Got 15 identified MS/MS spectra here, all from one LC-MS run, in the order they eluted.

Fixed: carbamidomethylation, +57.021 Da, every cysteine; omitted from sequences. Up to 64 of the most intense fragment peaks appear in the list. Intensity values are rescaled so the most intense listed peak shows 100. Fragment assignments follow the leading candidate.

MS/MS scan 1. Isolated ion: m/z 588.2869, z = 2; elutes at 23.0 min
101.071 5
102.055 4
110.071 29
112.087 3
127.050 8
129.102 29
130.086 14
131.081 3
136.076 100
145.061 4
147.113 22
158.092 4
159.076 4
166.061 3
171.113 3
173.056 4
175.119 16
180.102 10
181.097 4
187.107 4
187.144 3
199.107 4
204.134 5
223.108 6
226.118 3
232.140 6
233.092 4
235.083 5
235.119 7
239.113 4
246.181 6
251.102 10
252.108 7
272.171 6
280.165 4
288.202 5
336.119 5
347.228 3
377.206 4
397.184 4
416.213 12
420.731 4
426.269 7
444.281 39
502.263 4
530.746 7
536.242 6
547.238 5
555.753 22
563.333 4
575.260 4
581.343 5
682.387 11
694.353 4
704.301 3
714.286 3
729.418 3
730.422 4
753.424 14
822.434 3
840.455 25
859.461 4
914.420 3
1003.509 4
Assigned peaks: 147.113 y1 +K | 246.181 y2 +V | 347.228 y3 +T | 444.281 y4 +P | 581.343 y5 +H | 682.387 y6 +T | 753.424 y7 +A | 840.455 y8 +S | 420.731 y8(2+) | 502.263 y9(2+) +Y | 173.056 b2 +GD | 336.119 b3 +Y | 129.102 y1-18 | 130.086 y1-17 | 426.269 y4-18 | 563.333 y5-18 | 714.286 b7-18 | 145.061 a2 | 131.081 internal SA-28 | 159.076 internal SA | 171.113 internal PT-28 | 181.097 internal PT-18 | 199.107 internal PT | 223.108 internal YS-28 | 233.092 internal YS-18 | 235.119 internal HP | 239.113 internal TH | 251.102 internal YS | 397.184 internal SATH | 110.071 imm(H) | 136.076 imm(Y)
Proposed sequence: GDYSATHPTVK 0.99

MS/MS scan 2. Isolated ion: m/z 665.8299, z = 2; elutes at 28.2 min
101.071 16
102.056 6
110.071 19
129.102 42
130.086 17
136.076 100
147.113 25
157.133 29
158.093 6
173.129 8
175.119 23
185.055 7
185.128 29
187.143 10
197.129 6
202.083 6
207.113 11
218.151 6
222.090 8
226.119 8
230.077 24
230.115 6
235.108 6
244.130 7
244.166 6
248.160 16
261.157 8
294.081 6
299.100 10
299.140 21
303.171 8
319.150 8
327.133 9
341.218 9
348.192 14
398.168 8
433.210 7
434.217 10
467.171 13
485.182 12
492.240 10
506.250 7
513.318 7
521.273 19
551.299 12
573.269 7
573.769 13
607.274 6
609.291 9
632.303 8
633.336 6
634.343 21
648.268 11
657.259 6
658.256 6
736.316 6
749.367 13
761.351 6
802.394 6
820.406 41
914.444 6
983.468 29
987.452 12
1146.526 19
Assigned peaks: 147.113 y1 +K | 248.160 y2 +T | 506.250 y4 +EE | 634.343 y5 +K | 749.367 y6 +D | 820.406 y7 +A | 983.468 y8 +Y | 492.240 y8(2+) | 1146.526 y9 +Y | 573.769 y9(2+) | 609.291 y10(2+) +A | 185.128 b2 +LA | 348.192 b3 +Y | 129.102 y1-18 | 130.086 y1-17 | 802.394 y7-18 | 157.133 a2 | 207.113 internal AY-28 | 235.108 internal AY | 244.130 internal DK | 299.140 internal YY-28 | 327.133 internal YY | 398.168 internal AYY | 102.056 imm(E) | 136.076 imm(Y)
Proposed sequence: LAYYADKEETK 0.99

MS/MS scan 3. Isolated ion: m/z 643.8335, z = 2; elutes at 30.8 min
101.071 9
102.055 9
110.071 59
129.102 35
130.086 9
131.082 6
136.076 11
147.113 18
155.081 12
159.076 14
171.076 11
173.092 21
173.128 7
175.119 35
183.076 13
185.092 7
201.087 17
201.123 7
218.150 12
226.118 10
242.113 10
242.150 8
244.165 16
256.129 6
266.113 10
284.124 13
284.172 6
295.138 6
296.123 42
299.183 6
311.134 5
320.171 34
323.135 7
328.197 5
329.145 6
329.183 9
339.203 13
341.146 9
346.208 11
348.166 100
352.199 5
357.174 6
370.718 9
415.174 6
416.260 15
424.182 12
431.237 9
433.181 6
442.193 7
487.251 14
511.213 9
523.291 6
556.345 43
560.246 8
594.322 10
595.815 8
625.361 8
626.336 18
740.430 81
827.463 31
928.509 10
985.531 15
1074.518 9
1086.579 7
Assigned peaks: 147.113 y1 +K | 218.150 y2 +A | 346.208 y3 +Q | 556.345 y5 +PL | 740.430 y7 +PS | 370.718 y7(2+) | 827.463 y8 +S | 928.509 y9 +T | 985.531 y10 +G | 1086.579 y11 +T | 201.087 b2 +EA | 129.102 y1-18 | 130.086 y1-17 | 201.123 y2-17 | 328.197 y3-18 | 329.183 y3-17 | 625.361 y6-18 | 183.076 b2-18 | 284.124 b3-18 | 341.146 b4-18 | 442.193 b5-18 | 102.055 a1 | 173.092 a2 | 339.203 internal PLQ | 523.291 internal PSPLQ | 594.322 internal PSPLQA | 101.071 imm(Q)
Proposed sequence: EATGTSPSPLQAK 0.99

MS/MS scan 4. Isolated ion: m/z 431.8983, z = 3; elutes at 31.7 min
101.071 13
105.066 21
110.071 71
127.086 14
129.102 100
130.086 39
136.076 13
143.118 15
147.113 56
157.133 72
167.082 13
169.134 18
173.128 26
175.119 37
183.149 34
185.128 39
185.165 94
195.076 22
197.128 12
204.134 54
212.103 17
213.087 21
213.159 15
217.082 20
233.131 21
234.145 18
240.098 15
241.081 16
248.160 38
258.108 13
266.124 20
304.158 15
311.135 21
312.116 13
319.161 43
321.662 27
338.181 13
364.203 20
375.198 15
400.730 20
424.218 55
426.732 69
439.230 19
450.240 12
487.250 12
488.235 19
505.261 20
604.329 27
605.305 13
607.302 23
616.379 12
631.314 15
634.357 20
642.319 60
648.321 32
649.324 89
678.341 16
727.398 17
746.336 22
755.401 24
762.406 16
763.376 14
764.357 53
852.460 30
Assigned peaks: 147.113 y1 +K | 248.160 y2 +T | 505.261 y4 +QE | 642.319 y5 +H | 321.662 y5(2+) | 755.401 y6 +L | 852.460 y7 +P | 426.732 y7(2+) | 258.108 b2 +QE | 129.102 y1-18 | 130.086 y1-17 | 487.250 y4-18 | 488.235 y4-17 | 240.098 b2-18 | 241.081 b2-17 | 311.135 b3-18 | 312.116 b3-17 | 424.218 b4-18 | 634.357 b6-18 | 450.240 b8-18(2+) | 101.071 a1 | 605.305 internal PLHQE | 110.071 imm(H)
Proposed sequence: QEALPLHQETK 0.99

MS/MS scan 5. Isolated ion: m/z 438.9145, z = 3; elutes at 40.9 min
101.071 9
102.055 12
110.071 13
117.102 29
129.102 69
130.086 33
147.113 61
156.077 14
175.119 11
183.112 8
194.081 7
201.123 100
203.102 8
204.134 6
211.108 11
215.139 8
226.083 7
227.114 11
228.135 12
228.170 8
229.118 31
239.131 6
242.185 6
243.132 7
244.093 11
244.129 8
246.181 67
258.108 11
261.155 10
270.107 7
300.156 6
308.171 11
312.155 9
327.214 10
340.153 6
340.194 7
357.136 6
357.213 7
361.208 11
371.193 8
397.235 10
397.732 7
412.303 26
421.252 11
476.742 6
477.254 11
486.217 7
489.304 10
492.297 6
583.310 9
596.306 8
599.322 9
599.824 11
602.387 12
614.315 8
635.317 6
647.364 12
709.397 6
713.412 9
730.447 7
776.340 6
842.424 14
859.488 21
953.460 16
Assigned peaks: 147.113 y1 +K | 246.181 y2 +V | 361.208 y3 +D | 489.304 y4 +K | 602.387 y5 +L | 730.447 y6 +Q | 859.488 y7 +E | 228.135 b2 +VQ | 129.102 y1-18 | 130.086 y1-17 | 228.170 y2-18 | 713.412 y6-17 | 357.213 y6-17(2+) | 599.322 y10-18(2+) | 599.824 y10-17(2+) | 211.108 b2-17 | 371.193 internal IEQ | 486.217 internal QDIE | 101.071 imm(Q) | 102.055 imm(E)
Proposed sequence: VQDIEQLKDVK 0.99

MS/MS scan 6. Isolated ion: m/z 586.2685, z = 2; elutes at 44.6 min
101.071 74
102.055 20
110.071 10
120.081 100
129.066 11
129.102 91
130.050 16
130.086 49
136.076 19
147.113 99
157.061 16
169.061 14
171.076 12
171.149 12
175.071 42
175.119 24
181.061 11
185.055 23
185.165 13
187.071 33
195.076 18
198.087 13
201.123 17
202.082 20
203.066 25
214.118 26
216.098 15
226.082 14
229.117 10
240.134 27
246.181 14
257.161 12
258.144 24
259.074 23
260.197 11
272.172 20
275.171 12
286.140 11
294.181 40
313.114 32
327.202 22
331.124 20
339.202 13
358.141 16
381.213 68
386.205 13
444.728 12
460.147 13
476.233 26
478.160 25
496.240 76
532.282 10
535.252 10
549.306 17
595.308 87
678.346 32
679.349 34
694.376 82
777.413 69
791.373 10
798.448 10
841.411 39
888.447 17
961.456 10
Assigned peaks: 147.113 y1 +K | 294.181 y2 +F | 381.213 y3 +S | 496.240 y4 +D | 595.308 y5 +V | 694.376 y6 +V | 841.411 y7 +M(ox) | 203.066 b2 +DS | 331.124 b3 +Q | 478.160 b4 +M(ox) | 129.102 y1-18 | 130.086 y1-17 | 777.413 y7-64 | 476.233 y8-18(2+) | 185.055 b2-18 | 313.114 b3-18 | 460.147 b4-18 | 175.071 a2 | 198.087 internal SQ-18 | 216.098 internal SQ | 101.071 imm(Q) | 120.081 imm(F)
Proposed sequence: DSQM(ox)VVDSFK 0.99

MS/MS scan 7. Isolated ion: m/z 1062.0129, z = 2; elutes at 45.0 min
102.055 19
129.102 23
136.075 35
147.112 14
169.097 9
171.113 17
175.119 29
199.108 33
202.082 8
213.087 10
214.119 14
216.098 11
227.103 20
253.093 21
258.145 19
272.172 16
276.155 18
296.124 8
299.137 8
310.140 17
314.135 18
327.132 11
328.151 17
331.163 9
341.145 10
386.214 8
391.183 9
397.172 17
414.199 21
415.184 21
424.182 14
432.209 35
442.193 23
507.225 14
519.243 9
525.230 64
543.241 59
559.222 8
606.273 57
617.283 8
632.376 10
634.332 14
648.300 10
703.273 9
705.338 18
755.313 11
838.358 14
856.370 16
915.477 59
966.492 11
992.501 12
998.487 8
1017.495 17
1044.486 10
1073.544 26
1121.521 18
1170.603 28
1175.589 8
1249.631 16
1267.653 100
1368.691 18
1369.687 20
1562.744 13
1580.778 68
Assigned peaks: 147.112 y1 +K | 276.155 y2 +E | 391.183 y3 +D | 519.243 y4 +Q | 606.273 y5 +S | 705.338 y6 +V | 915.477 y8 +PL | 1073.544 y10 +GT | 1170.603 y11 +P | 1267.653 y12 +P | 634.332 y12(2+) | 1368.691 y13 +T | 1580.778 y15 +PD | 199.108 b2 +TP | 328.151 b3 +E | 415.184 b4 +S | 543.241 b5 +Q | 755.313 b7 +PD | 856.370 b8 +T | 129.102 y1-18 | 258.145 y2-18 | 1249.631 y12-18 | 310.140 b3-18 | 397.172 b4-18 | 525.230 b5-18 | 838.358 b8-18 | 171.113 a2 | 213.087 internal PD | 216.098 internal SQ | 227.103 internal PE | 296.124 internal PES-18 | 314.135 internal PES | 341.145 internal QPD | 442.193 internal PESQ | 102.055 imm(E) | 1369.687 y13 M+1
Proposed sequence: TPESQPDTPPGTPLVSQDEK 0.99

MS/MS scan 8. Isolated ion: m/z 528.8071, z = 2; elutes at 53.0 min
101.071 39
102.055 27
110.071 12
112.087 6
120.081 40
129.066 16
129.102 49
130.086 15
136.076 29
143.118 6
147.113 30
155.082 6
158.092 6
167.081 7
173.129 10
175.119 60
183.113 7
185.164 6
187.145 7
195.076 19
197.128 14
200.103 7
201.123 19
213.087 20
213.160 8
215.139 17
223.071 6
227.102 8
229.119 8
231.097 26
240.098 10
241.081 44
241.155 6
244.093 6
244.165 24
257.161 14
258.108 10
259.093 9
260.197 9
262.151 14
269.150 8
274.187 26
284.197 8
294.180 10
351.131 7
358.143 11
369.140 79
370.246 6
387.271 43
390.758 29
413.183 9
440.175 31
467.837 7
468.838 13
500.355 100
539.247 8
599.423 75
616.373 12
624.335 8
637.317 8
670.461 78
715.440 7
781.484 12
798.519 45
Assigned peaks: 175.119 y1 +R | 274.187 y2 +V | 387.271 y3 +L | 500.355 y4 +L | 599.423 y5 +V | 670.461 y6 +A | 798.519 y7 +Q | 259.093 b2 +EE | 158.092 y1-17 | 257.161 y2-17 | 370.246 y3-17 | 241.081 b2-18 | 369.140 b3-18 | 440.175 b4-18 | 539.247 b5-18 | 102.055 a1 | 231.097 a2 | 185.164 internal VL-28 | 200.103 internal QA | 213.160 internal VL | 240.098 internal EQ-18 | 258.108 internal EQ | 284.197 internal AVL | 101.071 imm(Q) | 112.087 imm(R-17)
Proposed sequence: EEQAVLLVR 0.99

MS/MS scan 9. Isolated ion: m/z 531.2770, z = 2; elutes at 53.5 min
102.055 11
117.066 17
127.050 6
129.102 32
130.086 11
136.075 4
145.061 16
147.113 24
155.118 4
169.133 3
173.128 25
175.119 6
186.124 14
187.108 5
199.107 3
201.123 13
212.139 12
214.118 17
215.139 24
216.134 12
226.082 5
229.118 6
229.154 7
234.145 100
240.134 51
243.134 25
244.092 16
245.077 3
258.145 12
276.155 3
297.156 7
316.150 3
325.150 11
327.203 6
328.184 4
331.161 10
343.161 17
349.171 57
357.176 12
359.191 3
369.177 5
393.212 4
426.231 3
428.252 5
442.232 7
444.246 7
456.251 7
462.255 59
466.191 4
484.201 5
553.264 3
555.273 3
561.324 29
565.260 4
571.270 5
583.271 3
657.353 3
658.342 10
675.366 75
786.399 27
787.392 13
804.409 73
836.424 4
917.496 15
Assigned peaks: 147.113 y1 +K | 234.145 y2 +S | 349.171 y3 +D | 462.255 y4 +L | 561.324 y5 +V | 675.366 y6 +N | 804.409 y7 +E | 917.496 y8 +L | 145.061 b2 +GS | 258.145 b3 +L | 129.102 y1-18 | 130.086 y1-17 | 216.134 y2-18 | 331.161 y3-18 | 444.246 y4-18 | 657.353 y6-18 | 658.342 y6-17 | 786.399 y7-18 | 127.050 b2-18 | 240.134 b3-18 | 369.177 b4-18 | 484.201 b5-17 | 583.271 b6-17 | 117.066 a2 | 173.128 internal SL-28 | 186.124 internal NV-28 | 201.123 internal SL | 214.118 internal NV | 215.139 internal LE-28 | 226.082 internal EN-18 | 229.118 internal LD | 243.134 internal LE | 244.092 internal EN | 316.150 internal LDS | 325.150 internal ENV-18 | 327.203 internal NVL | 328.184 internal VLD | 343.161 internal ENV | 357.176 internal LEN | 442.232 internal NVLD | 102.055 imm(E)
Proposed sequence: GSLENVLDSK 0.99

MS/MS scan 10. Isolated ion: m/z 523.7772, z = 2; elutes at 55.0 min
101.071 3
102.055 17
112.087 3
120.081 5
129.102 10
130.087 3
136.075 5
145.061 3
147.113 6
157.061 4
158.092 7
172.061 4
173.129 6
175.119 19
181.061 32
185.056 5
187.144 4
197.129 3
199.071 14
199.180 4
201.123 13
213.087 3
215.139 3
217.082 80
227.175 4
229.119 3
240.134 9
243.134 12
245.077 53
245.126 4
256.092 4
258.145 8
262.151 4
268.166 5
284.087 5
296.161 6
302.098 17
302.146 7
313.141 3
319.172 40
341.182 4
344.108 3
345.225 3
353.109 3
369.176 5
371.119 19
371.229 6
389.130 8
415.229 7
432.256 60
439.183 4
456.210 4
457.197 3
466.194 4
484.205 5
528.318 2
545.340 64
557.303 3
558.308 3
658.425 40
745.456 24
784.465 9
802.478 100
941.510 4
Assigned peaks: 175.119 y1 +R | 262.151 y2 +S | 319.172 y3 +G | 432.256 y4 +L | 545.340 y5 +L | 658.425 y6 +L | 745.456 y7 +S | 802.478 y8 +G | 245.077 b2 +DE | 302.098 b3 +G | 389.130 b4 +S | 158.092 y1-17 | 245.126 y2-17 | 302.146 y3-17 | 415.229 y4-17 | 528.318 y5-17 | 784.465 y8-18 | 284.087 b3-18 | 371.119 b4-18 | 484.205 b5-18 | 217.082 a2 | 145.061 internal GS | 173.129 internal SL-28 | 199.180 internal LL-28 | 201.123 internal SL | 227.175 internal LL | 240.134 internal GSL-18 | 258.145 internal GSL | 371.229 internal GSLL | 102.055 imm(E) | 112.087 imm(R-17)
Proposed sequence: DEGSLLLGSR 0.99

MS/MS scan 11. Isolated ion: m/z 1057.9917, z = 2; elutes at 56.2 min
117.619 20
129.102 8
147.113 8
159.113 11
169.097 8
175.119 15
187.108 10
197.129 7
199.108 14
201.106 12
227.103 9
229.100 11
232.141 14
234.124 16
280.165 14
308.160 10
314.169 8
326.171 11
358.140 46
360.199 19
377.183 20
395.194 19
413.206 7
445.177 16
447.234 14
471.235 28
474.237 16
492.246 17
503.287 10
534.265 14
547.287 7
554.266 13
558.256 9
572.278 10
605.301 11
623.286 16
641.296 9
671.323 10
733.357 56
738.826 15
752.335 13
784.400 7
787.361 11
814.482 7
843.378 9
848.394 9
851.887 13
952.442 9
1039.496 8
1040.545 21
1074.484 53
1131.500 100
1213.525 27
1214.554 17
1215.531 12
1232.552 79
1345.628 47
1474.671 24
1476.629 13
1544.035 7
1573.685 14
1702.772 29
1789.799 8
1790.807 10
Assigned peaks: 175.119 y1 +R | 232.141 y2 +G | 360.199 y4 +GA | 447.234 y5 +S | 534.265 y6 +S | 605.301 y7 +A | 733.357 y9 +GA | 848.394 y10 +D | 1074.484 y12 +PE | 1131.500 y13 +G | 1232.552 y14 +T | 1345.628 y15 +L | 1474.671 y16 +E | 1702.772 y18 +PM | 851.887 y18(2+) | 1789.799 y19 +S | 227.103 b2 +EP | 326.171 b3 +V | 413.206 b4 +S | 641.296 b6 +PM | 1214.554 y14-18 | 1215.531 y14-17 | 843.378 y18-17(2+) | 308.160 b3-18 | 395.194 b4-18 | 492.246 b5-18 | 623.286 b6-18 | 752.335 b7-18 | 199.108 a2 | 159.113 internal VS-28 | 169.097 internal VS-18 | 187.108 internal VS | 197.129 internal PV | 201.106 internal PM-28 | 229.100 internal PM | 358.140 internal PME | 445.177 internal SPME | 572.278 internal PMELT | 1790.807 y19 M+1
Proposed sequence: EPVSPMELTGPEDGAASSGAGR 0.99

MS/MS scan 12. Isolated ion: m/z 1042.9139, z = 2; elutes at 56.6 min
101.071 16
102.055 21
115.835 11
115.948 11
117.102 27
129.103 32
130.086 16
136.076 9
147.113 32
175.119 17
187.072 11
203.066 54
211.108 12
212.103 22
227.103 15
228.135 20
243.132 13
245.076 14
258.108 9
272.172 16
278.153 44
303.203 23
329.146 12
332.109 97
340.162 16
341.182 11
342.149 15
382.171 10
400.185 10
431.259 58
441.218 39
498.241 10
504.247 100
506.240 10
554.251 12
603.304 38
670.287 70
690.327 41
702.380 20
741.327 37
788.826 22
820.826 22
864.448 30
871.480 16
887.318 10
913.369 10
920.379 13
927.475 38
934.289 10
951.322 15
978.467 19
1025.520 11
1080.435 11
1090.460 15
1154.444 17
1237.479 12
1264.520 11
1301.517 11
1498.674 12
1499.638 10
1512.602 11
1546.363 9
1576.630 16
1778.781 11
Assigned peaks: 147.113 y1 +K | 278.153 y2 +M | 504.247 y4 +PE | 690.327 y5 +W | 920.379 y7 +DD | 1154.444 y9 +SM(ox) | 820.826 y13(2+) | 203.066 b2 +SD | 332.109 b3 +E | 129.103 y1-18 | 130.086 y1-17 | 1237.479 y10-64 | 1576.630 y13-64 | 788.826 y13-64(2+) | 913.369 b8-18 | 340.162 internal PNQ | 101.071 imm(Q) | 102.055 imm(E)
Proposed sequence: SDELPNQM(ox)SM(ox)DDWPEMK 0.99

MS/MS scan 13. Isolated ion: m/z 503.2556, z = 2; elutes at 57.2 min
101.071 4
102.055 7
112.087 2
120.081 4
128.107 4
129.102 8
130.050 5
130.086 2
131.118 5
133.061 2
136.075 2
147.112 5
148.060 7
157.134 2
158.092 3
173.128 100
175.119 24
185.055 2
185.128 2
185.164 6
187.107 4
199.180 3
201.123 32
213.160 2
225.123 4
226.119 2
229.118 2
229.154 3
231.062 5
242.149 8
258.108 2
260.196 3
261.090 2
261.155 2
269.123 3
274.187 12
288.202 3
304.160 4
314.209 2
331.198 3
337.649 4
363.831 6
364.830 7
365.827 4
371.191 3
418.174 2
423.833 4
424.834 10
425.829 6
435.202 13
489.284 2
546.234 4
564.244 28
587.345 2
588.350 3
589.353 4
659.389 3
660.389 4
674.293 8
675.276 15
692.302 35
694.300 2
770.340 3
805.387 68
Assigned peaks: 175.119 y1 +R | 304.160 y2 +E | 435.202 y3 +M | 564.244 y4 +E | 692.302 y5 +Q | 805.387 y6 +L | 201.123 b2 +SI | 314.209 b3 +L | 158.092 y1-17 | 418.174 y3-17 | 546.234 y4-18 | 674.293 y5-18 | 675.276 y5-17 | 337.649 y5-18(2+) | 173.128 a2 | 242.149 internal LQ | 258.108 internal QE | 261.090 internal EM | 371.191 internal LQE | 101.071 imm(Q) | 102.055 imm(E) | 112.087 imm(R-17)
Proposed sequence: SILQEMER 0.99

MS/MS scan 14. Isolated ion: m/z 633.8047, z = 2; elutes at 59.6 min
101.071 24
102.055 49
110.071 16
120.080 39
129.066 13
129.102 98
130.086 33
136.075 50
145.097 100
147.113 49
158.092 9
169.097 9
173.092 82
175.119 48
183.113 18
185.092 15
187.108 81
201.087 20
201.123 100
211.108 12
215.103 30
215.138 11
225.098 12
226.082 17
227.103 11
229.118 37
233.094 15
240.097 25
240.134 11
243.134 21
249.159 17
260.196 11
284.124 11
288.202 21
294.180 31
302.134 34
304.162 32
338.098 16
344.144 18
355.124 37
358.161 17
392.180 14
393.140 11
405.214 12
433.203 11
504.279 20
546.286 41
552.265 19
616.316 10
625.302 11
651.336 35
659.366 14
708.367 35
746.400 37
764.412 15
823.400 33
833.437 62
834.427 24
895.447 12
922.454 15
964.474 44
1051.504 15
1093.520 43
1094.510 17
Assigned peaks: 147.113 y1 +K | 294.180 y2 +F | 552.265 y4 +EE | 651.336 y5 +V | 764.412 y6 +I | 895.447 y7 +M | 129.102 y1-18 | 130.086 y1-17 | 405.214 y3-18 | 746.400 y6-18 | 225.098 b2-18 | 226.082 b2-17 | 355.124 b3-17 | 101.071 a1 | 625.302 prec-17(2+) | 358.161 internal VEE | 102.055 imm(E) | 120.080 imm(F)
Proposed sequence: QNEMIVEEFK 0.99

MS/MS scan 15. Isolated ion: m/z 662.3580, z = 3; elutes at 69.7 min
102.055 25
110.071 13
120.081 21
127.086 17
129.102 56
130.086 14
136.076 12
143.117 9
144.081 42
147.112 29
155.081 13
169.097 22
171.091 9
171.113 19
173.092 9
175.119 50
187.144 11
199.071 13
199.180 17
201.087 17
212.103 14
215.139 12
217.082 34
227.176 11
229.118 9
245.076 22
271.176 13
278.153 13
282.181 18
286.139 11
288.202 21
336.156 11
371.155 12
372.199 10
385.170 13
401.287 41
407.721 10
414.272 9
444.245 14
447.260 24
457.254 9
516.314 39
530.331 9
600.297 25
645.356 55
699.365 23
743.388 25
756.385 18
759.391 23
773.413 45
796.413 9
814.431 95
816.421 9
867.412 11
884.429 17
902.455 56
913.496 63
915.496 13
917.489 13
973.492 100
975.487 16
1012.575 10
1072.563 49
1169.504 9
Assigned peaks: 175.119 y1 +R | 288.202 y2 +L | 401.287 y3 +L | 516.314 y4 +D | 645.356 y5 +E | 773.413 y6 +Q | 902.455 y7 +E | 973.492 y8 +A | 1072.563 y9 +V | 215.139 b2 +TL | 414.272 b4 +KA | 743.388 b7 +EEA | 372.199 b7(2+) | 814.431 b8 +A | 407.721 b8(2+) | 913.496 b9 +V | 457.254 b9(2+) | 1012.575 b10 +V | 271.176 y2-17 | 756.385 y6-17 | 796.413 b8-18 | 187.144 a2 | 143.117 internal AV-28 | 171.113 internal AV | 173.092 internal AE-28 | 199.180 internal LL-28 | 201.087 internal AE | 217.082 internal ED-28 | 227.176 internal LL | 229.118 internal DL | 245.076 internal ED | 102.055 imm(E)
Proposed sequence: TLKAEEAAVVAEQEDLLR 0.99

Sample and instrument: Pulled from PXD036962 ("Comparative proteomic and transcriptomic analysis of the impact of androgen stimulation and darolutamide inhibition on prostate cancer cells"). Sample: Homo sapiens. Androgen-sensitive VCaP prostate cancer cells were stimulated with the synthetic androgen R1881 and treated with the AR antagonist darolutamide, and profiled by label-free proteomics at two time points. The study compares protein responses with transcript responses to androgen stimulation and AR inhibition. VCaP cells lysed in 5% SDS, trypsin digestion (S-trap), high-pH reverse phase fractionation into 6 fractions, 2 h nanoLC-MS/MS on Q Exactive Plus, label-free quantification with MaxQuant. Sample conditions: strain: VCaP; material: prostate cancer cell line. Enzyme: trypsin. Instrument: Q Exactive Plus, HCD.